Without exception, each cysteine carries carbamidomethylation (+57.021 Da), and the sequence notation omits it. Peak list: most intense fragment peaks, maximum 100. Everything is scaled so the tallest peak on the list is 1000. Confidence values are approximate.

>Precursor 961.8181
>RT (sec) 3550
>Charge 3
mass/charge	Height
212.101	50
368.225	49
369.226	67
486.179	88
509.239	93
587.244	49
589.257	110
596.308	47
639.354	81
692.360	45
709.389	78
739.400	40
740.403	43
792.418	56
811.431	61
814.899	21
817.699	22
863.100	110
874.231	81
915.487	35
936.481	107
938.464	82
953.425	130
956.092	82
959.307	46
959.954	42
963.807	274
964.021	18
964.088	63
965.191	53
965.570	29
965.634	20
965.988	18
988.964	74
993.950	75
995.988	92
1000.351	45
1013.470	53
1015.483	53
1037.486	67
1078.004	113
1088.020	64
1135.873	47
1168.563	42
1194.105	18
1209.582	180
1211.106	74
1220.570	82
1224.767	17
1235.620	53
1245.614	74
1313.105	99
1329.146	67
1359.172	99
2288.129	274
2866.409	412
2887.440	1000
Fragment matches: [(936.481, "y17^2"), (1037.486, "y19^2"), (1088.020, "y20^2"), (2288.129, "y21"), (596.308, "b6"), (709.389, "b7"), (1168.563, "b12"), (1013.470, "b19^2"), (1078.004, "b20^2"), (1235.620, "y23-18^2"), (692.360, "b7-17"), (792.418, "b8-18")]
Ranking: {"APNLAELTSN(+0.98)GVHEGTNRYEIGNANLK": "probable"}
Mods: deamidation on N10; Mass error: +5.8 ppm; Bonds covered: 7 of 26; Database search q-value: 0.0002; Protein: Iron complex outermembrane recepter protein (SAMN05444388_101631, A0A1M5H058); Residues: 507-533; Organism: Flavobacterium johnsoniae

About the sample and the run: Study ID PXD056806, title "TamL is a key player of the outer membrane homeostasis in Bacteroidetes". Sampled organism(s): Flavobacterium johnsoniae. Experimental condition: medium: CYE medium. Peptides were generated by digestion with trypsin. Mass spectrometer: timsTOF Pro.